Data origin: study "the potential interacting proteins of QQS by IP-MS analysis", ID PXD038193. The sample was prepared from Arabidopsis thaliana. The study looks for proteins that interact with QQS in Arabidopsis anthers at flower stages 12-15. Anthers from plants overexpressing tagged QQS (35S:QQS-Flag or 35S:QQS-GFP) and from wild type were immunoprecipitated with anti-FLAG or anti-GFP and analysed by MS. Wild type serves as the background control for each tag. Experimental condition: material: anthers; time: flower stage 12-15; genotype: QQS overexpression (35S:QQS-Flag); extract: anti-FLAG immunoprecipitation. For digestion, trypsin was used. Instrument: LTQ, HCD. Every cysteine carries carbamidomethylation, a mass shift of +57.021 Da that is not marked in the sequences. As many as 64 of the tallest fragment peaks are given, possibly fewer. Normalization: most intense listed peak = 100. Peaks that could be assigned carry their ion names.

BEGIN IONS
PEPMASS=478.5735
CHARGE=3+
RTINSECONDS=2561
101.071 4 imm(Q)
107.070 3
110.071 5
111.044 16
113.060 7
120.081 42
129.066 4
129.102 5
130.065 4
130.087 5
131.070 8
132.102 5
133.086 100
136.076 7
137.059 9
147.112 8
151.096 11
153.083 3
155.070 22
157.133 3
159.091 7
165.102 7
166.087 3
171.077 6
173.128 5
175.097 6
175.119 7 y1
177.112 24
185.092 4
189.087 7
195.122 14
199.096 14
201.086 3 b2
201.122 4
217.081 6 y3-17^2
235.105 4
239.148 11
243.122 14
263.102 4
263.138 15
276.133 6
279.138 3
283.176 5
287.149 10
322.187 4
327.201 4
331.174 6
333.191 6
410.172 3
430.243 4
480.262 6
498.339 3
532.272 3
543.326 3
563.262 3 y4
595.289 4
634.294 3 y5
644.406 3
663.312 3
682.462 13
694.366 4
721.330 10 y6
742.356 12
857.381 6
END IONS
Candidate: AEASQIISALCDR
Estimated confidence: probable
Chemical formula: C58H100N18O22S
Calculated mass: 1432.6980 Da
Precursor error: +0.4 ppm
Explained intensity: 7%
Bonds covered: 5 of 12